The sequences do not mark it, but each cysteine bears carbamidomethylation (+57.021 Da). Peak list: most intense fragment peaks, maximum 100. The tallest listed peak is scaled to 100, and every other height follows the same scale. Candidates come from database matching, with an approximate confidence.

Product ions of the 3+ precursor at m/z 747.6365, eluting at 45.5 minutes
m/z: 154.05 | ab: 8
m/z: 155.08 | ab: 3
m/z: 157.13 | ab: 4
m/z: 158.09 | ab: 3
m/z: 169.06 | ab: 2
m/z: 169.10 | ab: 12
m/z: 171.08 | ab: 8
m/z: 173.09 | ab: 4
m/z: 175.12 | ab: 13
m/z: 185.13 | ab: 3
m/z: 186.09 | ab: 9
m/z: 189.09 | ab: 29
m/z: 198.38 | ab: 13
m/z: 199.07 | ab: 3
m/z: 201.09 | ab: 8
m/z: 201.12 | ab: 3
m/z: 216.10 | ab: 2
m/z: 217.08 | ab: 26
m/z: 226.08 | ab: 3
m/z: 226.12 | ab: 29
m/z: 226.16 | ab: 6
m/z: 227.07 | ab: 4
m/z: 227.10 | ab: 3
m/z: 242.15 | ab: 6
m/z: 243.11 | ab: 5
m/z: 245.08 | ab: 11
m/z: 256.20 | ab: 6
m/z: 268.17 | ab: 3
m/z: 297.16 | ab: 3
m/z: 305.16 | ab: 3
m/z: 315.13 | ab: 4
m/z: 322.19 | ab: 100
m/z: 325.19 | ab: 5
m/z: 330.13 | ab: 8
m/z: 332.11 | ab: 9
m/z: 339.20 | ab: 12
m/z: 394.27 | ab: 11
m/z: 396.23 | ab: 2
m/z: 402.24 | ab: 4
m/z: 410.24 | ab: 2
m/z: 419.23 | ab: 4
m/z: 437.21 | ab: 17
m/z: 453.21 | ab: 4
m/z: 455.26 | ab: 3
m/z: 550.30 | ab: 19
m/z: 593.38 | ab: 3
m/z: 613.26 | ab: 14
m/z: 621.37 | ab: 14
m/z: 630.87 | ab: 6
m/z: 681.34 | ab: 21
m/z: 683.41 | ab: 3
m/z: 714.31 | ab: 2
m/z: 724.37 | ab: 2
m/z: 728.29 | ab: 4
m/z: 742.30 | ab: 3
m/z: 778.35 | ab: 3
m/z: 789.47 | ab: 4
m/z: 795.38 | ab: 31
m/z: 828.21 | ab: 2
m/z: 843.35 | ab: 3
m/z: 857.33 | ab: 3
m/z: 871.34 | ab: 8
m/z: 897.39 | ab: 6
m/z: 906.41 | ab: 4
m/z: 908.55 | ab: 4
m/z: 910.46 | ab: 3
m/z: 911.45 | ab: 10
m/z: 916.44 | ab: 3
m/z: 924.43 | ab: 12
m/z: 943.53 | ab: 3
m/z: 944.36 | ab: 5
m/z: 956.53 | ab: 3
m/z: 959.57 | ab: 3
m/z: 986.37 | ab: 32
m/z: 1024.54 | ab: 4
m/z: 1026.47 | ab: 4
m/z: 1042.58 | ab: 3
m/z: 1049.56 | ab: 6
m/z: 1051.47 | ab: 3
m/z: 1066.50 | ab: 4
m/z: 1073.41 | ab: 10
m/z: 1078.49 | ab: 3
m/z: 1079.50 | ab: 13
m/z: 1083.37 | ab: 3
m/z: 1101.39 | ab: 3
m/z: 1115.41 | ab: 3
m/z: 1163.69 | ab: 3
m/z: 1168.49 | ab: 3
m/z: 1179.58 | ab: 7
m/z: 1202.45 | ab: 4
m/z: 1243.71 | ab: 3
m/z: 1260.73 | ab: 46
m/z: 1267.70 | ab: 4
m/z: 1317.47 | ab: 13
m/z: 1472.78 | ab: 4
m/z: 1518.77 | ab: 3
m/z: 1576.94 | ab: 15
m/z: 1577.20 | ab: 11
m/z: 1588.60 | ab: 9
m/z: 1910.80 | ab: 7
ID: SEDPERDDEEDENMIDFR (high, 99%)
Formula: C89H133N25O41S | Mass error: +2.9 ppm | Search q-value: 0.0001 | Measured neutral mass: 2239.888 Da
Peak identities: y_2 = 322.19 | y_6 = 795.38 | a_2 = 189.09 | b_2 = 217.08 | y_5 = 681.34 | y_4 = 550.30 | y_3 = 437.21 | int. PERDD = 613.26 | y_1 = 175.12 | b_11 = 1317.47 | y_7 = 924.43 | b_9 = 1073.41 | b_3 = 332.11 | b_8 = 944.36 | y_7-H2O = 906.41 | b_10 = 1202.45 | y_1-NH3 = 158.09 | y_2-NH3 = 305.16 | y_9 = 1168.49 | int. PERDDE = 742.30 | b_2-H2O = 199.07 | y_6-NH3 = 778.35 | b_6 = 714.31

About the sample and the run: Biological source: Schistosoma mansoni. Sample details: material: esophageal fragment; time: adult, 45 days after mouse infection. For digestion, trypsin was used.